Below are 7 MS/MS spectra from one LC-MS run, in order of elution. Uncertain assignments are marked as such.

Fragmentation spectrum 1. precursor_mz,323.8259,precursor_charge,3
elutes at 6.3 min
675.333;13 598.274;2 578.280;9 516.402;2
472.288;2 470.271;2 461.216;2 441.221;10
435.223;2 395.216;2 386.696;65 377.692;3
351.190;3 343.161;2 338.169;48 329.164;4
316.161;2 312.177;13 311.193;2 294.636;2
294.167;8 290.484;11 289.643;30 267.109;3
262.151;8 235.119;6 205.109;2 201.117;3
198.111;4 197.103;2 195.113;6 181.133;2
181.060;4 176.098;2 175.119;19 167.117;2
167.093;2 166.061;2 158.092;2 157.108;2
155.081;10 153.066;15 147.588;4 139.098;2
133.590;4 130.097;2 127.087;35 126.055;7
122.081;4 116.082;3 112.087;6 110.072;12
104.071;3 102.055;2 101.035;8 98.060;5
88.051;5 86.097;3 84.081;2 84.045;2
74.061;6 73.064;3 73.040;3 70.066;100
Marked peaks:
175.119	y1 +R
312.177	y2 +H
441.221	y3 +E
578.280	y4 +H
289.643	y4(2+)
675.333	y5 +P
338.169	y5(2+)
386.696	y6(2+) +P
435.223	y7(2+) +P
290.484	y7(3+)
101.035	b1 +[Carbamyl]-G
157.108	y1-H2O
158.092	y1-NH3
294.167	y2-H2O
329.164	y5-H2O(2+)
377.692	y6-H2O(2+)
73.040	a1
167.117	PP-CO internal
195.113	PP internal
235.119	PH internal
267.109	HE internal
461.216	PPHE internal
598.274	PPHEH internal
70.066	Imm-P
84.045	Imm-E-H2O
102.055	Imm-E
110.072	Imm-H
112.087	Imm-R-NH3
Suggested sequence: [Carbamyl]-GPPPHEHR
Probability correct: 99%
Other contenders: nothing close

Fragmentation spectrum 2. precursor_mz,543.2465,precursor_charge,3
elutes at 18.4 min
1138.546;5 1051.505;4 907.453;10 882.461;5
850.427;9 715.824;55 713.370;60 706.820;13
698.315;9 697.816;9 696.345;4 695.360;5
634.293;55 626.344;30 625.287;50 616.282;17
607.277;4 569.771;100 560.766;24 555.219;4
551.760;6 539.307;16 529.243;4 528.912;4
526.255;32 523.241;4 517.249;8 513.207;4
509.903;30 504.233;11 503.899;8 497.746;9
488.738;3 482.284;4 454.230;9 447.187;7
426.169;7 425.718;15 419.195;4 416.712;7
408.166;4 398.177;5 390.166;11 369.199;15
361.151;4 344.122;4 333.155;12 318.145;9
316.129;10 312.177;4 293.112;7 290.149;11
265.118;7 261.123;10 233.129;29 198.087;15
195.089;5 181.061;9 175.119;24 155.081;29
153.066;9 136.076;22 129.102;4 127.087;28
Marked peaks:
175.119	y1 +R
312.177	y2 +H
369.199	y3 +G
482.284	y4 +L
539.307	y5 +G
713.370	y7 +SS
850.427	y8 +H
425.718	y8(2+)
907.453	y9 +G
454.230	y9(2+)
497.746	y10(2+) +S
1051.505	y11 +G
526.255	y11(2+)
1138.546	y12 +S
569.771	y12(2+)
634.293	y13(2+) +E
715.824	y14(2+) +Y
509.903	y15(3+) +P
198.087	b2 +[Carbamyl]-GP
361.151	b3 +Y
695.360	y7-H2O
696.345	y7-NH3
416.712	y8-H2O(2+)
488.738	y10-H2O(2+)
517.249	y11-H2O(2+)
560.766	y12-H2O(2+)
625.287	y13-H2O(2+)
706.820	y14-H2O(2+)
333.155	a3
195.089	GH internal
233.129	PY-CO internal
261.123	PY internal
265.118	YE-CO internal
293.112	YE internal
390.166	PYE internal
136.076	Imm-Y
Suggested sequence: [Carbamyl]-GPYESGSGHSSGLGHR
Probability correct: 99%
Other contenders: nothing close

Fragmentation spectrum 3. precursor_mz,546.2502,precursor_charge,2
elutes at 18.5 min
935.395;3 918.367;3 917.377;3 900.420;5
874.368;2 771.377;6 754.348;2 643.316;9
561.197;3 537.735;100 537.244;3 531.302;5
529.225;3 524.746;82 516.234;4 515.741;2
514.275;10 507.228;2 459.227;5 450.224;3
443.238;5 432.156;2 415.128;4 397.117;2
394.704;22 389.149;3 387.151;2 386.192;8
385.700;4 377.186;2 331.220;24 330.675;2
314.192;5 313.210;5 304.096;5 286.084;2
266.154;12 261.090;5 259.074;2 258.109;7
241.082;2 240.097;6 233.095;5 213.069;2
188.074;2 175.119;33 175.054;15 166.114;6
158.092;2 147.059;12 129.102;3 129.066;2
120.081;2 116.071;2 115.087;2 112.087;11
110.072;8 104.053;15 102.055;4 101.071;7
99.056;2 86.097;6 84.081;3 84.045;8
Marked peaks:
175.119	y1 +R
331.220	y2 +R
531.302	y4 +AE
266.154	y4(2+)
330.675	y5(2+) +E
394.704	y6(2+) +Q
459.227	y7(2+) +E
175.054	b1 +[Carbamyl]-M
304.096	b2 +E
432.156	b3 +Q
561.197	b4 +E
917.377	b7 +AER
158.092	y1-NH3
313.210	y2-H2O
314.192	y2-NH3
443.238	y3-NH3
514.275	y4-NH3
643.316	y5-NH3
771.377	y6-NH3
385.700	y6-H2O(2+)
386.192	y6-NH3(2+)
900.420	y7-NH3
450.224	y7-H2O(2+)
286.084	b2-H2O
415.128	b3-NH3
147.059	a1
537.244	parent-H2O(2+)
537.735	parent-NH3(2+)
240.097	EQ-H2O internal
258.109	EQ internal
387.151	EQE internal
84.045	Imm-E-H2O
101.071	Imm-Q
102.055	Imm-E
104.053	Imm-M
112.087	Imm-R-NH3
Suggested sequence: [Carbamyl]-MEQEAERR
Probability correct: 99%
Other contenders: nothing close

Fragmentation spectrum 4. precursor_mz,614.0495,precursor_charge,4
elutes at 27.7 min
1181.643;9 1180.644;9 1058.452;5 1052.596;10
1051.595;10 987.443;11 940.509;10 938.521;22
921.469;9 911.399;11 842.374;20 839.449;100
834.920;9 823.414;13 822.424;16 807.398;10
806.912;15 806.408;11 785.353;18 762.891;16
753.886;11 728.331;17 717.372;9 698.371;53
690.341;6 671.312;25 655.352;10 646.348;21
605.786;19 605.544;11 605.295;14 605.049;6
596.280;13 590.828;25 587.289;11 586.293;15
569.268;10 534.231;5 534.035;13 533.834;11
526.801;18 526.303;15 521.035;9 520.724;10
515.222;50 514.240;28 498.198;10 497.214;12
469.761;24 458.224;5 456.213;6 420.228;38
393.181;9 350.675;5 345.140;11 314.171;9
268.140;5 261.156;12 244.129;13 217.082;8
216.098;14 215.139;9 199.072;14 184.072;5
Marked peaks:
261.156	y2 +NK
586.293	y6
839.449	y8 +PR
420.228	y8(2+)
938.521	y9 +V
469.761	y9(2+)
1051.595	y10 +L
526.303	y10(2+)
1180.644	y11 +E
590.828	y11(2+)
698.371	y13(2+) +SQ
762.891	y14(2+) +E
806.408	y15(2+) +S
834.920	y16(2+) +G
515.222	b4
671.312	b6 +VG
728.331	b7 +G
785.353	b8 +G
393.181	b8(2+)
842.374	b9 +G
1058.452	b11 +SE
244.129	y2-NH3
569.268	y6-NH3
822.424	y8-NH3
646.348	y12-NH3(2+)
753.886	y14-H2O(2+)
268.140	b2-H2O
497.214	b4-H2O
498.198	b4-NH3
596.280	b5-H2O
911.399	b10-H2O
520.724	b11-H2O(2+)
199.072	SE-H2O internal
216.098	SQ internal
217.082	SE internal
345.140	ESQ internal
458.224	SQEL internal
526.801	y10(2+) M+1
806.912	y15(2+) M+1
1052.596	y10 M+1
1181.643	y11 M+1
Suggested sequence: Q[Deamidated]RNDVGGGGSESQELVPRPGGNNK
Probability correct: 95%
Other contenders: nothing close

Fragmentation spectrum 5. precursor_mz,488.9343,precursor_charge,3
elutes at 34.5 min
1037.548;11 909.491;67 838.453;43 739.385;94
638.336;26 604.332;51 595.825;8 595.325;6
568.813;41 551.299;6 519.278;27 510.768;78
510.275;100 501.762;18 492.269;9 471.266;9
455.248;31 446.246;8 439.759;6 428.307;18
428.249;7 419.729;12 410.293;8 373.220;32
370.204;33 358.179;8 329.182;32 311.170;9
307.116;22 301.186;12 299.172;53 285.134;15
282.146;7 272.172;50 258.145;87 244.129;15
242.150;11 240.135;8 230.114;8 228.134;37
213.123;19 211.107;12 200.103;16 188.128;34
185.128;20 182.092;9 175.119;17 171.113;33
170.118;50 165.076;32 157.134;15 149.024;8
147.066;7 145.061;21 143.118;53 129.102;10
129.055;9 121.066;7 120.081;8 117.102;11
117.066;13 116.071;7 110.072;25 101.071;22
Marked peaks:
175.119	y1 +R
272.172	y2 +P
373.220	y3 +T
510.275	y4 +H
638.336	y5 +Q
739.385	y6 +T
838.453	y7 +V
419.729	y7(2+)
909.491	y8 +A
455.248	y8(2+)
1037.548	y9 +Q
519.278	y9(2+)
568.813	y10(2+) +V
604.332	y11(2+) +A
145.061	b2 +SG
258.145	b3 +L
329.182	b4 +A
428.249	b5 +V
492.269	y4-H2O
446.246	y8-H2O(2+)
510.768	y9-NH3(2+)
595.325	y11-H2O(2+)
240.135	b3-H2O
311.170	b4-H2O
117.066	a2
301.186	a4
143.118	GL-CO internal
157.134	LA-CO internal
171.113	GL internal
185.128	LA internal
200.103	QA internal
228.134	VQ internal
230.114	TQ internal
242.150	GLA internal
299.172	AVQ internal
101.071	Imm-Q
110.072	Imm-H
595.825	y11-H2O(2+) M+1
Suggested sequence: SGLAVQAVTQHTPR
Probability correct: 99%
Other contenders: nothing close

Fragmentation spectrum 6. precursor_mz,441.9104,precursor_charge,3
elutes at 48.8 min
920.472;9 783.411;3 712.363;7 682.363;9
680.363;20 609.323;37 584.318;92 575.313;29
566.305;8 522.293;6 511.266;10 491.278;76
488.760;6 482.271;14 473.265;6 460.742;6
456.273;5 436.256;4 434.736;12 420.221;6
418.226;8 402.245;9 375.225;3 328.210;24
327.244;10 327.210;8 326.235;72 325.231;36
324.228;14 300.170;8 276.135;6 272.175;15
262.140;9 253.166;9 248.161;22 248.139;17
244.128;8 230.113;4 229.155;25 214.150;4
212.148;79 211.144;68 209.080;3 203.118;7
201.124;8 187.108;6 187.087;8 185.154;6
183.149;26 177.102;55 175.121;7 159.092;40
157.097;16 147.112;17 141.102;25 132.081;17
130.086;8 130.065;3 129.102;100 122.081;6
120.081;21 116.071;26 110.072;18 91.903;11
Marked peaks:
147.112	y1 +K
248.161	y2 +T
712.363	y6
434.736	y7(2+) +R
491.278	y8(2+) +L
584.318	y9(2+) +W
157.097	b1 +[Carbamyl]-L
130.086	y1-NH3
116.071	y2-NH3(2+)
482.271	y8-H2O(2+)
575.313	y9-H2O(2+)
129.102	a1
456.273	WLR internal
110.072	Imm-H
159.092	Imm-W
Suggested sequence: [Carbamyl]-LWLRPETHTK
Probability correct: 99%
Other contenders: nothing close

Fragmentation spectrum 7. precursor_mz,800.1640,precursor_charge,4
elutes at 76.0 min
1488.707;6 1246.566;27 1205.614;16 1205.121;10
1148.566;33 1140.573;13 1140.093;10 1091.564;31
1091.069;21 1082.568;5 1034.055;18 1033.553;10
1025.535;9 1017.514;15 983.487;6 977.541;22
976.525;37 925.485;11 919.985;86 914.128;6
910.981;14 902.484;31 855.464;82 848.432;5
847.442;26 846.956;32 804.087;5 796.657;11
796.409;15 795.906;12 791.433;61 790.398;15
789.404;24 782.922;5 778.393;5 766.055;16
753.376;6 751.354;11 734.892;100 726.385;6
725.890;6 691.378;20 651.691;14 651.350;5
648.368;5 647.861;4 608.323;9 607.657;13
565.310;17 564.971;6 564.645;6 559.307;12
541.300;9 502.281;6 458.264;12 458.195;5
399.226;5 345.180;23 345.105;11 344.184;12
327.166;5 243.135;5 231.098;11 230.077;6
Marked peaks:
502.281	y8(2+)
647.861	y10(2+) +YK
691.378	y11(2+) +S
734.892	y12(2+) +S
791.433	y13(2+) +I
855.464	y14(2+) +Q
919.985	y15(2+) +E
976.525	y16(2+) +I
651.350	y16(3+)
1034.055	y17(2+) +N[Deamidated]
1091.069	y18(2+) +N
1148.566	y19(2+) +D
766.055	y19(3+)
1205.121	y20(2+) +I
914.128	y23(3+) +TTE
345.180	b3 +SKE
458.264	b4 +L
559.307	b5 +T
789.404	b7 +TE
902.484	b8 +I
1017.514	b9 +D
1246.566	b11 +NN[Deamidated]
1488.707	b13 +IE
725.890	y12-H2O(2+)
726.385	y12-NH3(2+)
782.922	y13-NH3(2+)
846.956	y14-NH3(2+)
910.981	y15-H2O(2+)
1025.535	y17-NH3(2+)
327.166	b3-H2O
541.300	b5-H2O
795.906	parent-NH3(4+)
230.077	DN internal
231.098	TE internal
243.135	EL internal
344.184	ELT internal
345.105	DNN[Deamidated] internal
648.368	y10(2+) M+1
1091.564	y18(2+) M+1
1205.614	y20(2+) M+1
Suggested sequence: SKELTTEIDNN[Deamidated]IEQISSYKSEITELRR
Probability correct: 60%
Other contenders: SKELTTEIDN[Deamidated]NIEQISSYKSEITELRR 40%

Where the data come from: The sample analysed here came from Homo sapiens. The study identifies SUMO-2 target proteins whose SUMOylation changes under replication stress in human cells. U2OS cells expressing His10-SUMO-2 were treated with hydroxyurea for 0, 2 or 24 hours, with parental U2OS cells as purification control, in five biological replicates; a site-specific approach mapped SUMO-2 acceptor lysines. Digested with trypsin. Fragmentation technique: HCD.